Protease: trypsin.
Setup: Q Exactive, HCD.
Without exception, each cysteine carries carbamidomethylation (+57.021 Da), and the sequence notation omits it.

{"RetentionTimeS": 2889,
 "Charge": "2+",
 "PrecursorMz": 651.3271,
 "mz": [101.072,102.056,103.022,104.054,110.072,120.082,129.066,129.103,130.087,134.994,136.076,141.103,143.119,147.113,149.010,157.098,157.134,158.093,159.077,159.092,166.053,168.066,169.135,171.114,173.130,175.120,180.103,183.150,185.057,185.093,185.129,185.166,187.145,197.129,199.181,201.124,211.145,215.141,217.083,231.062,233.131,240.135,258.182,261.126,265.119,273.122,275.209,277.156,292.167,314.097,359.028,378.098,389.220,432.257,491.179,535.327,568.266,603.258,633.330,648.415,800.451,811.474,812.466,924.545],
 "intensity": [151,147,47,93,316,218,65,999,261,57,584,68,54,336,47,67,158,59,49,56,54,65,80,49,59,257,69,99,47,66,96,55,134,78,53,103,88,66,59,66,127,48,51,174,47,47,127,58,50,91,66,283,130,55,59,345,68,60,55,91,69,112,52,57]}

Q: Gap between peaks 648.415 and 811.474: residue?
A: Peak-to-peak difference 163.059; matches tyrosine (Y), residue mass 163.063.

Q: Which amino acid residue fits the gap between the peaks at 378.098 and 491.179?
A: The spacing comes out at 113.081. That corresponds to leucine or isoleucine (L/I), residue mass 113.084.

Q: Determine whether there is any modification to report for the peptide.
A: Yes. Present: oxidation on M3.

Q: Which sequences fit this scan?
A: DDM[+15.9949]LYLPYKK
Assignment confidence: confident

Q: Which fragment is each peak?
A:
147.113: y1
275.209: y2
535.327: y4
648.415: y5
811.474: y6
231.062: b2
378.098: b3
491.179: b4
129.103: y1-H2O
130.087: y1-NH3
258.182: y2-NH3
314.097: b3-CH4SO
389.220: internal PYK
104.054: imm M
136.076: imm Y

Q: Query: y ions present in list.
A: y1, y2, y4, y5 and y6.

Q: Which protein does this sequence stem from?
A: Hypothetical (Triheme) protein (KsCSTR_28140, Q1Q0T9, Kuenenia stuttgartiensis), residues 225 to 234.